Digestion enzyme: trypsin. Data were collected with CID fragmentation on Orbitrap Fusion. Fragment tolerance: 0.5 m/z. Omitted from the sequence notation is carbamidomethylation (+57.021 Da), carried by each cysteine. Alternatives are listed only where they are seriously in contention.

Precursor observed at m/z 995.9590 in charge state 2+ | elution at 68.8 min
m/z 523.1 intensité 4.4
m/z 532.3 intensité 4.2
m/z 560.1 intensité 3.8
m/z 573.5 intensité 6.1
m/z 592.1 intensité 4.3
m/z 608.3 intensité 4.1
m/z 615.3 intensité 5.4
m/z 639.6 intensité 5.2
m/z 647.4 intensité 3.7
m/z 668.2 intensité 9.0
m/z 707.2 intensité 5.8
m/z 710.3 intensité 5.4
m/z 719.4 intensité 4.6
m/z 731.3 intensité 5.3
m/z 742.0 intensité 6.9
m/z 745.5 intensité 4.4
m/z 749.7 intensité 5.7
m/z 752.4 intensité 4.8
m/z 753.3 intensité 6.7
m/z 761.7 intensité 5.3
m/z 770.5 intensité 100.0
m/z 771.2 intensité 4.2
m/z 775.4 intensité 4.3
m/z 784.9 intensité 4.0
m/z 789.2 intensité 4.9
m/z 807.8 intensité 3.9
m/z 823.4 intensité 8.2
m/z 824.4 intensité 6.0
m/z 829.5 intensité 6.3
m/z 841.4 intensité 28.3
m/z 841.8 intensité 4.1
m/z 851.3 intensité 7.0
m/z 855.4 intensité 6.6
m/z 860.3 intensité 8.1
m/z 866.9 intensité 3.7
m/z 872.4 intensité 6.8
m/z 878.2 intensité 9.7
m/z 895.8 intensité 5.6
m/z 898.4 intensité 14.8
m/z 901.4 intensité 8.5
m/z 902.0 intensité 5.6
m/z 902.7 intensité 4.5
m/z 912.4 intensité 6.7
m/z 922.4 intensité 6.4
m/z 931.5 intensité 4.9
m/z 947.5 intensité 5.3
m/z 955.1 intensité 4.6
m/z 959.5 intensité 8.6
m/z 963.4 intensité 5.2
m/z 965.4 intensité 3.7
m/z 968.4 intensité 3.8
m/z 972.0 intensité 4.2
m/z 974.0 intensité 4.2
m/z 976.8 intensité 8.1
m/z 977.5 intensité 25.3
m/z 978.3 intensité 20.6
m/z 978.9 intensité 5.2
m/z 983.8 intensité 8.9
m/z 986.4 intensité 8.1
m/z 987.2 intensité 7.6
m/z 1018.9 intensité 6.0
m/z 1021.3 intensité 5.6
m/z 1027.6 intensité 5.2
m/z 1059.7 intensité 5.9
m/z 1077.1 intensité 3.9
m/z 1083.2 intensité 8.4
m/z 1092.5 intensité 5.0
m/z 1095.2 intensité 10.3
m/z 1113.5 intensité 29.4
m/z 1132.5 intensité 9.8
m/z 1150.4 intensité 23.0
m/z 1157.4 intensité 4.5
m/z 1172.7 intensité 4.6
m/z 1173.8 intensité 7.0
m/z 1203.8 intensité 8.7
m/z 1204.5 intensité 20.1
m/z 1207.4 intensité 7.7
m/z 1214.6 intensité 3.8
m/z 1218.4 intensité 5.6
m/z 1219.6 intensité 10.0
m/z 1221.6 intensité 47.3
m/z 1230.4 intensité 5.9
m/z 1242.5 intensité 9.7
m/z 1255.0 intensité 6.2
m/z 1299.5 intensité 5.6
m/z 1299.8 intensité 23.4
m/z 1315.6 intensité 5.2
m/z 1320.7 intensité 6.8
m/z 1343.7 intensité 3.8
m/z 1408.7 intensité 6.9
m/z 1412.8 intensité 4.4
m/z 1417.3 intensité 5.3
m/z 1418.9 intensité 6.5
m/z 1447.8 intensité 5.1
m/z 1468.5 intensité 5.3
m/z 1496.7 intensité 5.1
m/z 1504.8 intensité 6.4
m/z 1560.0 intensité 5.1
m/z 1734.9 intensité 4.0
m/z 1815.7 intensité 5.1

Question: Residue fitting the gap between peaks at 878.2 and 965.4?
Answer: Gap 87.2: serine (S), residue mass 87.0.

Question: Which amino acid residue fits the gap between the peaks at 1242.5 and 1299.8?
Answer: The gap equals 57.3 and corresponds to glycine (G), which has a residue mass of 57.0.

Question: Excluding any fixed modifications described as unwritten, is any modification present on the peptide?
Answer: Yes, the peptide carries oxidation on M5.

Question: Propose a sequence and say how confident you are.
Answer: EACAM[Oxidation]LGESNAAPELNAVK - very high, 99%

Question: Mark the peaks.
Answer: {"y7": 770.5, "b12": 1221.6, "y11": 1113.5, "y8": 841.4, "y13": 1299.8, "b11": 1150.4, "b12-NH3": 1204.5, "b11-H2O": 1132.5, "y12": 1242.5, "b8": 878.2, "y8-H2O": 823.4, "b8-H2O": 860.3, "y9": 912.4, "y7-NH3": 753.3, "b7-H2O": 731.3, "y7-H2O": 752.4, "y14": 1412.8, "b9": 965.4}

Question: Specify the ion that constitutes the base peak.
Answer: The annotation at m/z 770.5 is y7, which stands for the last 7 residues (PELNAVK), charge 1+.

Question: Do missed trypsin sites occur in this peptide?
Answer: Missed sites: 0.

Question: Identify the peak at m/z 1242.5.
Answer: m/z 1242.5 is assigned as y12, that is, the last 12 residues (ESNAAPELNAVK), charge 1+.

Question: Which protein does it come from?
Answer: Crinkler (CRN) family protein (AB1Y20_007406, A0AB34IUX1), residues 378 to 396; it is shared, with other genes numbering 1.